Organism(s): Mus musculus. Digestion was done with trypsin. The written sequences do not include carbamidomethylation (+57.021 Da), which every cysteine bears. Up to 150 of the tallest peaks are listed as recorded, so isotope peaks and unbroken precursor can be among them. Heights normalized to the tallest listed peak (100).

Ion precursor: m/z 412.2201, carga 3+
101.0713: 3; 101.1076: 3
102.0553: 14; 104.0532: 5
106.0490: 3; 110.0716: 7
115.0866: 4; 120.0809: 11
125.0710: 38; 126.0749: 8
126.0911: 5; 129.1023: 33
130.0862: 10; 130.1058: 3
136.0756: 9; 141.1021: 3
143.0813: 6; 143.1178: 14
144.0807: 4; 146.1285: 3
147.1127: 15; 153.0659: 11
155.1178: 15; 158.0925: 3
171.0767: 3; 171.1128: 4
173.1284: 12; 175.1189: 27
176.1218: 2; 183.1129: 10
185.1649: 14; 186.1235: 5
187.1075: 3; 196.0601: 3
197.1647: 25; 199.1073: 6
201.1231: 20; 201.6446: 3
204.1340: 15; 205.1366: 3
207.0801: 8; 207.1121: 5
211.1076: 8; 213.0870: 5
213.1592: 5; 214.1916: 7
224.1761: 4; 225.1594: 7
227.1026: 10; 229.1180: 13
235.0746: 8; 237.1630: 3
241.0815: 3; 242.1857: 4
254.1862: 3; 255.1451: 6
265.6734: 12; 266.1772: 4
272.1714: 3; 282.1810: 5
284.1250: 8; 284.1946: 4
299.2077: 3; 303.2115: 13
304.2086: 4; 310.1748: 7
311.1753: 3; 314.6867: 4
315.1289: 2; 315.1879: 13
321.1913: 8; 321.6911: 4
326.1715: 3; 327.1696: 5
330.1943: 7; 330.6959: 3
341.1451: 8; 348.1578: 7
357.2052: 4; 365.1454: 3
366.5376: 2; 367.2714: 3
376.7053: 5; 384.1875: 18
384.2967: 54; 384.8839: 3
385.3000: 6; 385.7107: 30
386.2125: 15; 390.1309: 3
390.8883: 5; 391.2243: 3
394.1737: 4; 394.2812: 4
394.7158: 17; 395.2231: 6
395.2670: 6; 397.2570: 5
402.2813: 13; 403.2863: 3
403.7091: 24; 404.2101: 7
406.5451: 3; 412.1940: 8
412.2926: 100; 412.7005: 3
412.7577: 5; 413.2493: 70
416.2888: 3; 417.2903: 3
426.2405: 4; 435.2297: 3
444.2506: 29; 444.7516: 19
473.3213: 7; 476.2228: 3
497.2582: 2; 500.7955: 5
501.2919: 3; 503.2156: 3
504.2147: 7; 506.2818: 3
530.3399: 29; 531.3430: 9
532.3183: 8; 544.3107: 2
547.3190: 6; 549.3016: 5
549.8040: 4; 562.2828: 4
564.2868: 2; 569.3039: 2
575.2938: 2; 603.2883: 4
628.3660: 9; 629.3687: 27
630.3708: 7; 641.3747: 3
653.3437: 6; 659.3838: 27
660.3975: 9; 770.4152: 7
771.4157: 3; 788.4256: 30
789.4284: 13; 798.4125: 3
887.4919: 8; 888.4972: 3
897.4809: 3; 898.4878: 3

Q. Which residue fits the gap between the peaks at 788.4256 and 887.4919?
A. Here the gap is 99.0663, a match for valine (V) with its residue mass of 99.0684.

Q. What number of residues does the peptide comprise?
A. 11 residues long.

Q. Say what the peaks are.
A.
* 788.4256 = y7
* 385.7107 = y7-H2O^2
* 530.3399 = y5
* 444.2506 = y8^2
* 659.3838 = y6
* 175.1189 = y1
* 444.7516 = y8^2 M+1
* 394.7158 = y7^2
* 386.2125 = y7-H2O^2 M+1
* 102.0553 = immonium E
* 402.2813 = y3
* 303.2115 = y2
* 789.4284 = y7 M+1
* 265.6734 = y5^2
* 531.3430 = y5 M+1
* 321.1913 = y6-H2O^2
* 235.0746 = b2
* 887.4919 = y8
* 207.0801 = a2
* 348.1578 = b3
* 473.3213 = y4
* 770.4152 = y7-H2O
* 330.1943 = y6^2
* 390.8883 = parent-CH4SO^3
* 500.7955 = y9^2
* 104.0532 = immonium M
* 266.1772 = y5^2 M+1
* 321.6911 = y6-H2O^2 M+1
* 406.5451 = parent-NH3^3
* 237.1630 = y4^2
* 403.2863 = y3 M+1
* 391.2243 = parent-CH4SO^3 M+1
* 158.0925 = y1-NH3
* 201.6446 = y3^2
* 888.4972 = y8 M+1
* 101.1076 = immonium K
* 299.2077 = internal-AVK
* 171.0767 = b2-CH4SO
* 641.3747 = y6-H2O
* 771.4157 = y7-H2O M+1
* 330.6959 = y6^2 M+1
* 176.1218 = y1 M+1
* 544.3107 = y10^2

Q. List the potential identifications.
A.
1. M[+15.9949]SLVEEGAVKR - near certain

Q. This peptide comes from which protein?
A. Glycogen phosphorylase, muscle form (Pygm, Q9WUB3), residues 429 to 439; it is shared, with other genes numbering 1.

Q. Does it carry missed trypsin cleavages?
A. 1 in total, after K10.

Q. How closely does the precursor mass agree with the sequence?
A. Using the theoretical m/z of 412.2202, one obtains an error of -0.2 ppm.

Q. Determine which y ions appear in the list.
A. y1, y2, y3, y4, y5, y6, y7, y8, y9 and y10.